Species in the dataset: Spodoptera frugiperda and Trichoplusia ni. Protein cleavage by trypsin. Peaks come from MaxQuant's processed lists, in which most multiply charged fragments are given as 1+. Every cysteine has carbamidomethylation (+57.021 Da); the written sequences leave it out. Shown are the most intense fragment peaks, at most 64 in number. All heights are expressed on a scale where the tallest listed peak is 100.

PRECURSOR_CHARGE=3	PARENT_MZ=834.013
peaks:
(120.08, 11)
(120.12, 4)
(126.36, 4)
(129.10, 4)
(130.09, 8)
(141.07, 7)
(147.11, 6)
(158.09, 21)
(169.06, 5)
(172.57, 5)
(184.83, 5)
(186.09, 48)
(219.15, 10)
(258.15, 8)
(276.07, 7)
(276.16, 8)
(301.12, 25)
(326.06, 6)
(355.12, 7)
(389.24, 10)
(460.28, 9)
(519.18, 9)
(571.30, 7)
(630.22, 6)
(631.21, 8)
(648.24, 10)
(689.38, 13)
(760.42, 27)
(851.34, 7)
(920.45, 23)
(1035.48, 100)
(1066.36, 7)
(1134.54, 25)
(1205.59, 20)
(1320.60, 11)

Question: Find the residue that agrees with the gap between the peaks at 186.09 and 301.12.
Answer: The gap amounts to 115.03; the matching residue is aspartate (D) at residue mass 115.03.

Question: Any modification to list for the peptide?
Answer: Yep: oxidation on M8.

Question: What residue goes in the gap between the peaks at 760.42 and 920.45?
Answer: For a gap of 160.03, the match is cysteine (C) with carbamidomethylation, with residue mass 160.03.

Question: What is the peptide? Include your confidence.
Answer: NADMSEEM[Oxidation]QQDAVDCATQALEK 98%

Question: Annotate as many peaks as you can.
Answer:
y1-H2O	129.10
y1-NH3	130.09
y1	147.11
a2	158.09
b2-NH3	169.06
b2	186.09
y2-H2O	258.15
DC internal	276.07
y2	276.16
b3	301.12
y3	389.24
y4	460.28
b5	519.18
y5-NH3	571.30
b6-H2O	630.22
b6-NH3	631.21
b6	648.24
y6	689.38
y7	760.42
y8	920.45
y9	1035.48
y10	1134.54
y11	1205.59
y12	1320.60